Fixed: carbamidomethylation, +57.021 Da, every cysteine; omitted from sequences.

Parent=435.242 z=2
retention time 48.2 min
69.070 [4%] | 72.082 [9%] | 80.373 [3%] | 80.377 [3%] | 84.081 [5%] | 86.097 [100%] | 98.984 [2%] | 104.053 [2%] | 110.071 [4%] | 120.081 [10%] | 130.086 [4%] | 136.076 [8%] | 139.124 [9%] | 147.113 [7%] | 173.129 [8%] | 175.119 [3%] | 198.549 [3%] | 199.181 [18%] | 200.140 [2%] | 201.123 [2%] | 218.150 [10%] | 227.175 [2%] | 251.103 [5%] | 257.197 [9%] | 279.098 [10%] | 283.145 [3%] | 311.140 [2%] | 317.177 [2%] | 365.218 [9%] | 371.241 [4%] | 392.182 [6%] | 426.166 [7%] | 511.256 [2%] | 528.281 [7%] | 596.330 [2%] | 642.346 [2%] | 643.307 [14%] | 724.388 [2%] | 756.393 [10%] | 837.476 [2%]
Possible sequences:
  ILDYFAK (confidence 99%)
Elemental formula: C43H64N8O11
Matched intensity: 77%
Bonds covered: 6 of 6
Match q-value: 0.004
Measured neutral mass: 868.469 Da
Specificity: one end was not made by the enzyme
Fragment matches: y(1) 147.113 | y(2) 218.150 | y(3) 365.218 | y(4) 528.281 | y(5) 643.307 | y(6) 756.393 | b(2) 227.175 | y(1)-17 130.086 | y(2)-18 200.140 | y(2)-17 201.123 | y(4)-17 511.256 | a(2) 199.181 | internal DY-28 251.103 | internal DY 279.098 | internal YF-28 283.145 | internal YF 311.140 | internal LDY 392.182 | internal DYF 426.166 | imm. K-17 84.081 | imm. L/I 86.097 | imm. F 120.081 | imm. Y 136.076

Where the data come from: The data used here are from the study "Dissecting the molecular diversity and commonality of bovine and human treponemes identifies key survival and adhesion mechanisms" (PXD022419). Sample conditions: organism: Treponema phagedenis; material: cell pellet. Peptides were produced with trypsin as the protease. The data come from Q Exactive.